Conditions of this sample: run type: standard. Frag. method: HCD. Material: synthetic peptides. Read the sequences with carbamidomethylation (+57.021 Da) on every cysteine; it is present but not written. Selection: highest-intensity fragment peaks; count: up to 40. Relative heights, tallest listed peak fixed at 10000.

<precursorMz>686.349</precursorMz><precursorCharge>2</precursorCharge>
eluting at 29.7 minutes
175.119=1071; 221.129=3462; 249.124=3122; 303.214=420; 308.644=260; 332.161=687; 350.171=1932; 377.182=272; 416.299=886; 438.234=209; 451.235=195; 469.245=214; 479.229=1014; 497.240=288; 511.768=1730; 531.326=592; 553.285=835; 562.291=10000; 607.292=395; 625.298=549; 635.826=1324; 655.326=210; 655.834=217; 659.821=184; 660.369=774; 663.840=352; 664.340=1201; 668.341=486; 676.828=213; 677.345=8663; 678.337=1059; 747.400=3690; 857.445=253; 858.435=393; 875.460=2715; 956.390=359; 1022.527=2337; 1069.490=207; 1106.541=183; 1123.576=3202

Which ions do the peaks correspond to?
175.119 = y1, 303.214 = y2, 416.299 = y3, 531.326 = y4, 660.369 = y5, 747.400 = y6, 875.460 = y7, 438.234 = y7²⁺, 1022.527 = y8, 511.768 = y8²⁺, 1123.576 = y9, 562.291 = y9²⁺, 635.826 = y10²⁺, 249.124 = b2, 350.171 = b3, 497.240 = b4, 625.298 = b5, 1069.490 = b9, 857.445 = y7-H2O, 858.435 = y7-NH3, 1106.541 = y9-NH3, 553.285 = y9-H2O²⁺, 332.161 = b3-H2O, 479.229 = b4-H2O, 607.292 = b5-H2O, 221.129 = a2, 469.245 = a4, 677.345 = parent-H2O²⁺, 377.182 = internal-TFQ

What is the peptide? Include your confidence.
TFTFQSEDLKR
Probability correct: 0.99

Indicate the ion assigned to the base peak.
mz=562.291; ion=y9²⁺; description=the last 9 residues (TFQSEDLKR), charge 2+

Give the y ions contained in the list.
y1, y2, y3, y4, y5, y6, y7, y8, y9 and y10.

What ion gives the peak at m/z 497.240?
m/z 497.240: b4, the first 4 residues (TFTF), charge 1+.